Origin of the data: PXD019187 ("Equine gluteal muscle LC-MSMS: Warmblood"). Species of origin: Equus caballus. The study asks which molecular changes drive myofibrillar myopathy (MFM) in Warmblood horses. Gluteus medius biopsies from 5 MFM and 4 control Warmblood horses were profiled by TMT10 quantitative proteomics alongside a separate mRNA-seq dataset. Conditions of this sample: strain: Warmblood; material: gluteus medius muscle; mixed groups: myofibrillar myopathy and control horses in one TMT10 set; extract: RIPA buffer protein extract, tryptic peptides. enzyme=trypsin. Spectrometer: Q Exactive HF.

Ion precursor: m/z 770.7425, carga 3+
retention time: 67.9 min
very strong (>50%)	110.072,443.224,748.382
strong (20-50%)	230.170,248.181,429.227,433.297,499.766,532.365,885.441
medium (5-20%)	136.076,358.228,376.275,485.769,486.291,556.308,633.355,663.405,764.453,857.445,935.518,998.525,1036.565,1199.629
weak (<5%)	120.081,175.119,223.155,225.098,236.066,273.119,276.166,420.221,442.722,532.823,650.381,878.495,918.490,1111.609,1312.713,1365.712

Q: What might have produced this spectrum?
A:
  (+229.16)-QQFDHILYTGNTMVGK(+229.16) - 0.99

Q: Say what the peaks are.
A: 110.072 [H immonium] | 120.081 [F immonium] | 136.076 [Y immonium] | 230.170 [cleaved tag] | 273.119 [int. TGN] | 358.228 [b1] | 376.275 [y1] | 433.297 [y2] | 443.224 [b5(2+)] | 486.291 [b2] | 499.766 [b6(2+)] | 532.365 [y3] | 556.308 [b7(2+)] | 633.355 [b3] | 663.405 [y4] | 748.382 [b4] | 764.453 [y5] | 857.445 [a5] | 878.495 [y6] | 885.441 [b5] | 918.490 [y7-NH3] | 935.518 [y7] | 998.525 [b6] | 1036.565 [y8] | 1111.609 [b7] | 1199.629 [y9] | 1312.713 [y10]

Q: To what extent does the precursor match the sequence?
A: The expected m/z is 770.7487, making the error -8.1 ppm.

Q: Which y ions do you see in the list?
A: y1, y2, y3, y4, y5, y6, y7, y8, y9 and y10.

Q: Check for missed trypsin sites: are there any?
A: No site was missed.